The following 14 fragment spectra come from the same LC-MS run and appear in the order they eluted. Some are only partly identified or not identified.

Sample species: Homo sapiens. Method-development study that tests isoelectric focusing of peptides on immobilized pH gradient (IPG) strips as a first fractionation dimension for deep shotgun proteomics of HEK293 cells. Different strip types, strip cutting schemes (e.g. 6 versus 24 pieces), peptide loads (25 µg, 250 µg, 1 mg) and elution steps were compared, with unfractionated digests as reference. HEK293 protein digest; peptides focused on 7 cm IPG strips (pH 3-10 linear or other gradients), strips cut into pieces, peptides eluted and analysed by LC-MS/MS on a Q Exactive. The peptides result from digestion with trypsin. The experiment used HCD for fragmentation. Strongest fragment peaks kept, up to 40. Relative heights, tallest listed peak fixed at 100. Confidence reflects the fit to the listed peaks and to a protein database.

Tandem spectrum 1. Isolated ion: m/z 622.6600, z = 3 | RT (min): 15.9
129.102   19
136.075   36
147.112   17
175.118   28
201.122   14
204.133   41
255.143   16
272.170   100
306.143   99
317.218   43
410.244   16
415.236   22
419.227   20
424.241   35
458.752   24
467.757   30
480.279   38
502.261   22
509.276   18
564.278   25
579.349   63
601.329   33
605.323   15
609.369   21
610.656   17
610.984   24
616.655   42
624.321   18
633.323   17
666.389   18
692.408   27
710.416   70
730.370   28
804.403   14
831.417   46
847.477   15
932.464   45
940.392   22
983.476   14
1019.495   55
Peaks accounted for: 175.118 y1 +R, 272.170 y2 +P, 502.261 y4 +TQ[Deamidated], 601.329 y5 +V, 730.370 y6 +E, 831.417 y7 +T, 932.464 y8 +T, 1019.495 y9 +S, 609.369 b5, 710.416 b6 +T, 847.477 b7 +H, 424.241 b7(2+), 467.757 b8(2+) +S, 633.323 b11(2+) +TTE, 255.143 y2-NH3, 692.408 b6-H2O, 415.236 b7-H2O(2+), 458.752 b8-H2O(2+), 509.276 b9-H2O(2+), 624.321 b11-H2O(2+), 616.655 prec-H2O(3+), 201.122 internal-VT
Best match: RPELLTHSTTEVTQ[Deamidated]PR
Confidence: 99%
Other possibilities: none close

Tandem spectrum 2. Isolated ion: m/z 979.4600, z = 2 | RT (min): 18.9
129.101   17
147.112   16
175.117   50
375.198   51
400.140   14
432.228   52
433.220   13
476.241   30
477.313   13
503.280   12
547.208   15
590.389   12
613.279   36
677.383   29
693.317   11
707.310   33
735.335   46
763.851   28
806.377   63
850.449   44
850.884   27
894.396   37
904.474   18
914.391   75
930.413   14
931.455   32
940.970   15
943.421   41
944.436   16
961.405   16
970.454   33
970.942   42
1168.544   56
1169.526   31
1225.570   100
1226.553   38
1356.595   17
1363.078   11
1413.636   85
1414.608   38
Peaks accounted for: 175.117 y1 +R, 375.198 y3 +AE, 476.241 y4 +T, 735.335 y6 +MQ, 806.377 y7 +A, 943.421 y8 +H, 1168.544 y10 +PQ, 1225.570 y11 +G, 613.279 y11(2+), 1356.595 y12 +M, 1413.636 y13 +G, 707.310 y13(2+), 763.851 y14(2+) +L, 850.884 y16(2+) +SS, 894.396 y17(2+) +S, 970.454 prec-H2O(2+), 970.942 prec-NH3(2+)
Best match: VASSSLGMGPQHAMQTAER
Confidence: 99%
Other possibilities: none close

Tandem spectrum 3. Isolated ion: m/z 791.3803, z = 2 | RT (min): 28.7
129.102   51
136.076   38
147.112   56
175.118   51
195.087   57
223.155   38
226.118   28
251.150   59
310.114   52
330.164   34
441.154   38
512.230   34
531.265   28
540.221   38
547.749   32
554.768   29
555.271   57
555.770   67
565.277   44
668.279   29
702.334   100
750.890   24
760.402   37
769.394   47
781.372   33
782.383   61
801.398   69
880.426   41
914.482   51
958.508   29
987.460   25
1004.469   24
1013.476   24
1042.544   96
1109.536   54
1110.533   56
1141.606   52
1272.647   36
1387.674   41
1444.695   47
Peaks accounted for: 175.118 y1 +R, 565.277 y5, 702.334 y6 +H, 801.398 y7 +V, 914.482 y8 +L, 1042.544 y9 +Q, 1141.606 y10 +V, 1272.647 y11 +M, 1387.674 y12 +D, 1444.695 y13 +G, 195.087 b2 +HG, 310.114 b3 +D, 441.154 b4 +M, 540.221 b5 +V, 668.279 b6 +Q, 781.372 b7 +L, 880.426 b8 +V, 512.230 a5, 782.383 prec-H2O(2+)
Best match: HGDMVQLVHGMTTR
Confidence: 99%
Other possibilities: none close

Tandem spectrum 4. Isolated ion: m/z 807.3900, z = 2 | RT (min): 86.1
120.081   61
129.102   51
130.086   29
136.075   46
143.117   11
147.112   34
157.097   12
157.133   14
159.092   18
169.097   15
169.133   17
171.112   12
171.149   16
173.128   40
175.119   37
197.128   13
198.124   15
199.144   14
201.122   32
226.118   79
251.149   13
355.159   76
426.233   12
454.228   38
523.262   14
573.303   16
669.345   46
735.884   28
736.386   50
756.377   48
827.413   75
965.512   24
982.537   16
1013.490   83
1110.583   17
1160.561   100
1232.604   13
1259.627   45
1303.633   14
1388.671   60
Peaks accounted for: 175.119 y1 +R, 669.345 y6, 756.377 y7 +S, 827.413 y8 +A, 1013.490 y9 +W, 1160.561 y10 +F, 1259.627 y11 +V, 1388.671 y12 +E, 226.118 b2 +PQ, 355.159 b3 +E, 454.228 b4 +V, 198.124 a2, 426.233 a4, 120.081 imm. F, 159.092 imm. W
Best match: PQEVFWASPWGPGR
Confidence: 99%
Other possibilities: none close

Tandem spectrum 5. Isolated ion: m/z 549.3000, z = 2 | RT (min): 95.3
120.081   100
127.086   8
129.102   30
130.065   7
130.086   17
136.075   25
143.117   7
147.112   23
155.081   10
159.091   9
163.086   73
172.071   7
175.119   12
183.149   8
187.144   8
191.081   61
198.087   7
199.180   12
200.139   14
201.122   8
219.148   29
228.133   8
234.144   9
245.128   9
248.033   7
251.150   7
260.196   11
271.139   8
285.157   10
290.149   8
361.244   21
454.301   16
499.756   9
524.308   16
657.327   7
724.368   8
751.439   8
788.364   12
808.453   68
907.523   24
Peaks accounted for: 147.112 y1 +K, 260.196 y2 +L, 361.244 y3 +T, 524.308 y4 +Y, 751.439 y6 +NI, 808.453 y7 +G, 907.523 y8 +V, 191.081 b1 +[Carbamyl]-F, 290.149 b2 +V, 129.102 y1-H2O, 130.086 y1-NH3, 163.086 a1, 172.071 internal-GN, 200.139 internal-NI-CO, 228.133 internal-NI, 271.139 internal-VGN, 285.157 internal-GNI, 120.081 imm. F, 136.075 imm. Y
Best match: [Carbamyl]-FVGNIYTLK
Confidence: 99%
Other possibilities: none close

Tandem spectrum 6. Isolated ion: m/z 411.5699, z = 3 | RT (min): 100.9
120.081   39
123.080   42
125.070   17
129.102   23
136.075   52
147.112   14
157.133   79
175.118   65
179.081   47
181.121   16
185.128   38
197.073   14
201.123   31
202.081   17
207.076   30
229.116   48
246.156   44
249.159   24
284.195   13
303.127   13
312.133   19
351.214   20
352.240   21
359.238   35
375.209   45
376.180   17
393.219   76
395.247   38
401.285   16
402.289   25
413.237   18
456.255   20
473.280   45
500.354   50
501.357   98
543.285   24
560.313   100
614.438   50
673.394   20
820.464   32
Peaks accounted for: 175.118 y1 +R, 246.156 y2 +A, 359.238 y3 +L, 473.280 y4 +N, 820.464 y7 +FLS, 185.128 b2 +AI, 284.195 b3 +V, 413.237 b4 +E, 560.313 b5 +F, 673.394 b6 +L, 456.255 y4-NH3, 543.285 y5-NH3, 157.133 a2, 120.081 imm. F
Best match: AIVEFLSNLAR
Confidence: 99%
Other possibilities: none close

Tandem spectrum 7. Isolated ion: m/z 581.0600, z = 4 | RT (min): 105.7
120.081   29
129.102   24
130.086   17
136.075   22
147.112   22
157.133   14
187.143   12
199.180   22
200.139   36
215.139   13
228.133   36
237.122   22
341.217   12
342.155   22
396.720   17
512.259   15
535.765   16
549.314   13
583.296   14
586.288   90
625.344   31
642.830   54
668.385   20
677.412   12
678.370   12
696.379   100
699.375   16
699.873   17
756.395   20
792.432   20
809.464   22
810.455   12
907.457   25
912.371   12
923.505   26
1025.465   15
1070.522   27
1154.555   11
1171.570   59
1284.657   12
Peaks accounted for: 147.112 y1 +K, 677.412 y5, 792.432 y6 +D, 396.720 y6(2+), 907.457 y7 +D, 1070.522 y8 +Y, 535.765 y8(2+), 1171.570 y9 +T, 586.288 y9(2+), 1284.657 y10 +I, 642.830 y10(2+), 699.375 y11(2+) +L, 756.395 y12(2+) +N, 342.155 b3 +FGH, 512.259 b5 +LG, 625.344 b6 +L, 696.379 b7 +A, 809.464 b8 +I, 923.505 b9 +N, 129.102 y1-H2O, 130.086 y1-NH3, 678.370 b7-H2O, 668.385 a7, 187.143 internal-IT-CO, 200.139 internal-IN-CO, 215.139 internal-IT, 228.133 internal-IN, 341.217 internal-INL, 120.081 imm. F, 136.075 imm. Y, 699.873 y11(2+) iso1
Best match: FGHLGLAINLITYDDRFNLK via the M+1 peak
Confidence: 80%
Other possibilities: FGHLGLAIN[Deamidated]LITYDDRFNLK 10%

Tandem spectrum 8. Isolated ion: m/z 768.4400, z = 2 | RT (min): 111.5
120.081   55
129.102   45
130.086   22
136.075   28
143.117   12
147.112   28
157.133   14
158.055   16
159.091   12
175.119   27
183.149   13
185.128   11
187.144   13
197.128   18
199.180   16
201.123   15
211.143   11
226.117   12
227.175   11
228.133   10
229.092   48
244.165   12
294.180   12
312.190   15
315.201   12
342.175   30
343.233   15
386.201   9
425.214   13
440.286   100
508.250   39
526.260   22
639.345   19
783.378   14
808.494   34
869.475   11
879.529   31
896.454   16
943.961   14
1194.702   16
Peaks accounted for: 147.112 y1 +K, 343.233 y3 +PV, 440.286 y4 +P, 808.494 y8, 879.529 y9 +A, 1194.702 y12 +TTL, 158.055 b1 +[Carbamyl]-N, 229.092 b2 +A, 342.175 b3 +L, 129.102 y1-H2O, 130.086 y1-NH3, 425.214 b4-H2O, 526.260 b5-H2O, 639.345 b6-H2O, 157.133 internal-AL-CO, 183.149 internal-PL-CO, 185.128 internal-AL, 197.128 internal-PV, 211.143 internal-PL, 226.117 internal-AGP, 294.180 internal-PPV, 312.190 internal-PLT
Best match: [Carbamyl]-NALTTLAGPLTPPVK
Confidence: 99%
Other possibilities: none close

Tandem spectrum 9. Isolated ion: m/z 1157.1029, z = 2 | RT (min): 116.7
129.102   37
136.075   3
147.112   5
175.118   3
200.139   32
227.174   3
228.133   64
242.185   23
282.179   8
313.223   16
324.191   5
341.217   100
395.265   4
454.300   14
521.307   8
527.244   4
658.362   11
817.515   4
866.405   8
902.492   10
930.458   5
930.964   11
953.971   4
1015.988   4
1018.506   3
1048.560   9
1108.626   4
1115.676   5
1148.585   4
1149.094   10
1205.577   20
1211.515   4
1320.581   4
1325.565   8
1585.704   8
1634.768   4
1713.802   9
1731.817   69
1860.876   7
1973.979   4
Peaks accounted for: 147.112 y1 +K, 521.307 y4 +NFL, 658.362 y5 +H, 902.492 y7 +ML, 1205.577 y10 +GMD, 1634.768 y15, 1731.817 y16 +P, 866.405 y16(2+), 930.458 y17(2+) +K, 228.133 b2 +NL, 341.217 b3 +I, 454.300 b4 +L, 1108.626 b11, 953.971 b18(2+), 129.102 y1-H2O, 242.185 y2-H2O, 1713.802 y16-H2O, 324.191 b3-NH3, 1018.506 b19-H2O(2+), 200.139 a2, 313.223 a3, 1148.585 prec-NH3(2+), 227.174 internal-LI, 527.244 internal-PGGSLD, 1149.094 prec-NH3(2+) iso1
Best match: NLILKPGGSLDGMDMLHNFLK
Confidence: 99%
Other possibilities: none close

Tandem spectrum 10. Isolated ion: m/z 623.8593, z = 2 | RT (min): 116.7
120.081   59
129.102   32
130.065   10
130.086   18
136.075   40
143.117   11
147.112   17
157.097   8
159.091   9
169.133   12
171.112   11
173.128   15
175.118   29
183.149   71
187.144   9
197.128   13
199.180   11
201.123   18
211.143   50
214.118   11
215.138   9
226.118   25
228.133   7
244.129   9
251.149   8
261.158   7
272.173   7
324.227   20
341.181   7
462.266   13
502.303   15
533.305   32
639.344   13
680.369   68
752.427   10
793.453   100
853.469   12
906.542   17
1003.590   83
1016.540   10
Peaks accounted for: 175.118 y1 +R, 462.266 y4 +STV, 533.305 y5 +A, 680.369 y6 +F, 793.453 y7 +L, 906.542 y8 +I, 1003.590 y9 +P, 502.303 y9(2+), 244.129 b2 +[Carbamyl]-TV, 341.181 b3 +P, 226.118 b2-H2O, 169.133 internal-VP-CO, 173.128 internal-TV-CO, 183.149 internal-PI-CO, 197.128 internal-VP, 201.123 internal-TV, 211.143 internal-PI, 261.158 internal-LF, 324.227 internal-PIL, 120.081 imm. F
Best match: [Carbamyl]-TVPILFASTVR
Confidence: 99%
Other possibilities: none close

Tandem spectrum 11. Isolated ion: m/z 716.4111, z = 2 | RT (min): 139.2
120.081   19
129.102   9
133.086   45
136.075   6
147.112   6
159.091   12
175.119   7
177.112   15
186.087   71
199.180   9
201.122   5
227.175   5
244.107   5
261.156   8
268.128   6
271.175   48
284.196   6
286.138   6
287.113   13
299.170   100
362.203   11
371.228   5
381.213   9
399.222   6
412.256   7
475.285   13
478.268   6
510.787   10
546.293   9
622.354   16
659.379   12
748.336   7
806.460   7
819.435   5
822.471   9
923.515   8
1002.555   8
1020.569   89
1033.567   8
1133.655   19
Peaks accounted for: 147.112 y1 +K, 261.156 y2 +N, 362.203 y3 +T, 475.285 y4 +L, 622.354 y5 +F, 822.471 y7 +SI, 923.515 y8 +T, 1020.569 y9 +P, 510.787 y9(2+), 1133.655 y10 +L, 186.087 b2 +[Carbamyl]-AA, 299.170 b3 +I, 412.256 b4 +L, 129.102 y1-H2O, 1002.555 y9-H2O, 271.175 a3, 199.180 internal-IL-CO, 201.122 internal-SI, 227.175 internal-IL, 268.128 internal-PTS-H2O, 286.138 internal-PTS, 399.222 internal-LPTS, 546.293 internal-PTSIF, 659.379 internal-PTSIFL, 120.081 imm. F
Best match: [Carbamyl]-AAILPTSIFLTNK
Confidence: 99%
Other possibilities: none close

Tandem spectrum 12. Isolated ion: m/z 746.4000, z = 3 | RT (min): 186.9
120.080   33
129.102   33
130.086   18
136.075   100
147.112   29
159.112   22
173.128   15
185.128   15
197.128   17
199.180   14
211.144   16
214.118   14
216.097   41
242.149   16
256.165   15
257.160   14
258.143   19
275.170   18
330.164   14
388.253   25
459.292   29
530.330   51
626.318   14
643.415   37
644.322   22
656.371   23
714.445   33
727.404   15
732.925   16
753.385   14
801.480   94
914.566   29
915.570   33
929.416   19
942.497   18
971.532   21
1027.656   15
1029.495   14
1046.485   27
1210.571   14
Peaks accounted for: 147.112 y1 +K, 275.170 y2 +Q, 388.253 y3 +L, 459.292 y4 +A, 530.330 y5 +A, 643.415 y6 +L, 714.445 y7 +A, 801.480 y8 +S, 914.566 y9 +L, 1027.656 y10 +L, 216.097 b2 +NT, 644.322 b6, 1046.485 b10, 129.102 y1-H2O, 130.086 y1-NH3, 257.160 y2-H2O, 258.143 y2-NH3, 626.318 b6-H2O, 929.416 b9-H2O, 185.128 internal-AL, 242.149 internal-LQ, 256.165 internal-ALA, 330.164 internal-SEL, 136.075 imm. Y, 915.570 y9 iso1
Best match: NTSELVSSEVYLLSALAALQK via the M+1 peak
Confidence: 90%
Other possibilities: none close

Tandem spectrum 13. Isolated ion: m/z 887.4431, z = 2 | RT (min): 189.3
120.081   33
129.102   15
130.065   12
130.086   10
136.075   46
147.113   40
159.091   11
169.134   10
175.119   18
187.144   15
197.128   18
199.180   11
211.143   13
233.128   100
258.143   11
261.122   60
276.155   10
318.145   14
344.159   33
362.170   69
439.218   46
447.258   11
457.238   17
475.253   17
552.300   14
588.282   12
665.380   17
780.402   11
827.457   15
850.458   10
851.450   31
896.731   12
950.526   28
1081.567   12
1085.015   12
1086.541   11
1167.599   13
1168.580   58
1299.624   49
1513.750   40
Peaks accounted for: 147.113 y1 +K, 276.155 y2 +E, 439.218 y3 +Y, 552.300 y4 +L, 665.380 y5 +L, 780.402 y6 +N[Deamidated], 851.450 y7 +A, 950.526 y8 +V, 1081.567 y9 +M, 1168.580 y10 +S, 1299.624 y11 +M, 1513.750 y13 +TL, 261.122 b2 +PY, 362.170 b3 +T, 475.253 b4 +L, 129.102 y1-H2O, 130.086 y1-NH3, 258.143 y2-H2O, 344.159 b3-H2O, 457.238 b4-H2O, 588.282 b5-H2O, 233.128 a2, 447.258 a4, 318.145 internal-SMV, 136.075 imm. Y
Best match: PYTLMSMVAN[Deamidated]LLYEK
Confidence: 99%
Other possibilities: none close

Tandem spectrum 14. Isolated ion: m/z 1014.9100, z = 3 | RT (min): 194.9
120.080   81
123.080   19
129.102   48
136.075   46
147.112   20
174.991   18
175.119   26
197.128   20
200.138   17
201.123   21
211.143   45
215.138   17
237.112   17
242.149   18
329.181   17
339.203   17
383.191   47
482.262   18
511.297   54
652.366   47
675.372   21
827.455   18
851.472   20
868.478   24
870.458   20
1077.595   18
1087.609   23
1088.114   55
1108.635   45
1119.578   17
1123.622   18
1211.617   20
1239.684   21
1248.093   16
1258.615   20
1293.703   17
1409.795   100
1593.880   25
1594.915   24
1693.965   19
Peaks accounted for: 147.112 y1 +K, 511.297 y4 +HNI, 1108.635 y10, 1239.684 y11 +M, 1409.795 y13 +GL, 1087.609 y21(2+), 868.478 b9, 339.203 b4-H2O, 652.366 b7-NH3, 851.472 b9-NH3, 129.102 a2, 242.149 internal-AIG, 329.181 internal-GVTA, 383.191 internal-PAVD, 482.262 internal-PAVDV, 1088.114 y21(2+) iso1
Best match: VGVTALQQAPAVDVVAIGLMSGQVIIHNIK via the M+1 peak
Confidence: 60%
Other possibilities: none close